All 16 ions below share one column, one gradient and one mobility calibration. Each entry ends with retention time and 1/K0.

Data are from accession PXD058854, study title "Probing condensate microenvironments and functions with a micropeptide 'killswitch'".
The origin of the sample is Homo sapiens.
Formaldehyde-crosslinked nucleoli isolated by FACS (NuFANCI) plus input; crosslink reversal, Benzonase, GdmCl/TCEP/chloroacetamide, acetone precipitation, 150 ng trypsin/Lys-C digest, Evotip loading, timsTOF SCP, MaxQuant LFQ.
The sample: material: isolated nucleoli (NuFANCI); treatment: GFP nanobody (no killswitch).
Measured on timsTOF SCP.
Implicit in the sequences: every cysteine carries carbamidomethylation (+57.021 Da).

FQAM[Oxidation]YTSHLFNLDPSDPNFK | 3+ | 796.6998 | 44.1 min | 0.906
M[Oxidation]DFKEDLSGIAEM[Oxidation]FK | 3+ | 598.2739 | 44.4 min | 0.874
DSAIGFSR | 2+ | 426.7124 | 21.4 min | 0.778
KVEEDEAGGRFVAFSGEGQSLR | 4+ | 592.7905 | 30.3 min | 0.867
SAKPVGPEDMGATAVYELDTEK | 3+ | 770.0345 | 38.1 min | 1.040
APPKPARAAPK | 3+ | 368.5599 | 10.7 min | 0.707
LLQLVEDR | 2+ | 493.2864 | 32.0 min | 0.851
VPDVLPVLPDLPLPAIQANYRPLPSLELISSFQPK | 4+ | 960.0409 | 63.5 min | 1.110
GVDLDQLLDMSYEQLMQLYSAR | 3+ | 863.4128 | 64.2 min | 1.078
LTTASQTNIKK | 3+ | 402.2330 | 11.9 min | 0.709
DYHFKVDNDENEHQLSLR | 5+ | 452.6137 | 27.8 min | 0.780
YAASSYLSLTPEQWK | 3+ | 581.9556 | 43.8 min | 0.874
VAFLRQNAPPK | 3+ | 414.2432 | 21.6 min | 0.761
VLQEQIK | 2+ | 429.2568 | 16.5 min | 0.784
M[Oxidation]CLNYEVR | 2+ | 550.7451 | 21.0 min | 0.891
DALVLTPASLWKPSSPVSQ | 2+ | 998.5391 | 52.2 min | 1.218